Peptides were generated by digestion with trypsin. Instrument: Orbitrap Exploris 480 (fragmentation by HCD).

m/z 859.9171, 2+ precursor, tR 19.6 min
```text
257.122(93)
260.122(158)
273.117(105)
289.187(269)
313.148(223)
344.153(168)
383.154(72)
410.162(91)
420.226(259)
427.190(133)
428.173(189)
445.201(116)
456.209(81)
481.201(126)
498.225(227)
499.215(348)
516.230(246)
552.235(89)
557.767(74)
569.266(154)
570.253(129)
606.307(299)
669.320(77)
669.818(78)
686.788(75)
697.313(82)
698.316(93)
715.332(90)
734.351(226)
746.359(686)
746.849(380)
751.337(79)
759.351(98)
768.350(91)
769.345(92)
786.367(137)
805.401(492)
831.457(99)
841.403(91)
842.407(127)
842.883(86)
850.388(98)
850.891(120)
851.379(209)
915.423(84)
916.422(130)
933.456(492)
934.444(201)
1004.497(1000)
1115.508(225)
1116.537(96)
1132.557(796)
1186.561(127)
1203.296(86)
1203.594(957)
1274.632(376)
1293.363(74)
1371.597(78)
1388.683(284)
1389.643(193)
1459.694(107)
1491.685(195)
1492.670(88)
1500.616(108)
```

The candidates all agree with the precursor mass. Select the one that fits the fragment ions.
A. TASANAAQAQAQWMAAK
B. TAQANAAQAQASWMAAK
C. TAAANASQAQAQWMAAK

Choice A (TASANAAQAQAQWMAAK).

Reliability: 99%
Fragment ions: 257.122 = ANA internal; 260.122 = b3; 273.117 = SAN internal; 289.187 = y3; 313.148 = b4-H2O; 344.153 = ASAN internal; 420.226 = y4; 427.190 = b5-H2O; 428.173 = b5-NH3; 445.201 = b5; 498.225 = b6-H2O; 499.215 = b6-NH3; 569.266 = b7-H2O; 570.253 = b7-NH3; 606.307 = y5; 697.313 = b8-H2O; 698.316 = b8-NH3; 715.332 = b8; 734.351 = y6; 768.350 = b9-H2O; 769.345 = b9-NH3; 786.367 = b9; 805.401 = y7; 916.422 = y8-NH3; 933.456 = y8; 1004.497 = y9; 1132.557 = y10; 1186.561 = y11-NH3; 1203.594 = y11; 1274.632 = y12; 1388.683 = y13; 1459.694 = y14